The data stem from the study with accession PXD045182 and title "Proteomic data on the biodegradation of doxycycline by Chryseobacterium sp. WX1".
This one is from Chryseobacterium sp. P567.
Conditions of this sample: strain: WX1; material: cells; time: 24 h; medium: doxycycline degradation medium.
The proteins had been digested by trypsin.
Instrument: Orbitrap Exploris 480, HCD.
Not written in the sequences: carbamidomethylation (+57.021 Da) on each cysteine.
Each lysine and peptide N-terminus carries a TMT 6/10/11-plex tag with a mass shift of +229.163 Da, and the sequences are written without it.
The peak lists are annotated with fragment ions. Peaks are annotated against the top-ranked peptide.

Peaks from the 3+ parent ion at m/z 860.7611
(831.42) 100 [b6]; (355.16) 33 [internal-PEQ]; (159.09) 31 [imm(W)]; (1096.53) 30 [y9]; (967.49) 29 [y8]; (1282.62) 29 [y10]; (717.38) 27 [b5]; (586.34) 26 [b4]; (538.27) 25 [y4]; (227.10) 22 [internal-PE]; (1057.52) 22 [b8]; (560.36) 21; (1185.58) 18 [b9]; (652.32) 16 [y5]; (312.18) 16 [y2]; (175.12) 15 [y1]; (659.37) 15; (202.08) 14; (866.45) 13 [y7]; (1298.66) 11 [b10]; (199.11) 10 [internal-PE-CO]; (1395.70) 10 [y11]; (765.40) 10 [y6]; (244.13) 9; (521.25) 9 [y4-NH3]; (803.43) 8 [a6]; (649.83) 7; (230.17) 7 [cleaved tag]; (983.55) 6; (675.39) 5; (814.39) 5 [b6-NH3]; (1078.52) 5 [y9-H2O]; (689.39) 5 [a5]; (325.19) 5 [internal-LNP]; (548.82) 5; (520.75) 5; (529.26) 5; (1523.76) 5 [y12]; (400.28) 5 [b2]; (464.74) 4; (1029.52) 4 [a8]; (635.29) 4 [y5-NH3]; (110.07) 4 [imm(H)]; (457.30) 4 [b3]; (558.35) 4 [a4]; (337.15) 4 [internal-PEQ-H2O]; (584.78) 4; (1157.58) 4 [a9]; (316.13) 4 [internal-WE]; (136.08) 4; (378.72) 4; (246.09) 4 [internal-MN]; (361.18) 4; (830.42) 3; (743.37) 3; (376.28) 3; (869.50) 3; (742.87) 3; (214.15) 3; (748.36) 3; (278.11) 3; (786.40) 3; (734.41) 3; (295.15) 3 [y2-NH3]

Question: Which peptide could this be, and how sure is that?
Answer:
#1 GLGEMNPEQLWETTLNPEHR - 0.99

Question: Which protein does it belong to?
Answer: DNA gyrase subunit B (gyrB, A0A3G5Z5C6, Chryseobacterium indologenes), residues 582 to 601; it is shared, with other genes numbering 1.

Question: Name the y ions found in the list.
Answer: y1, y2, y4, y5, y6, y7, y8, y9, y10, y11 and y12.

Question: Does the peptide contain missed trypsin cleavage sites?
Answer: No.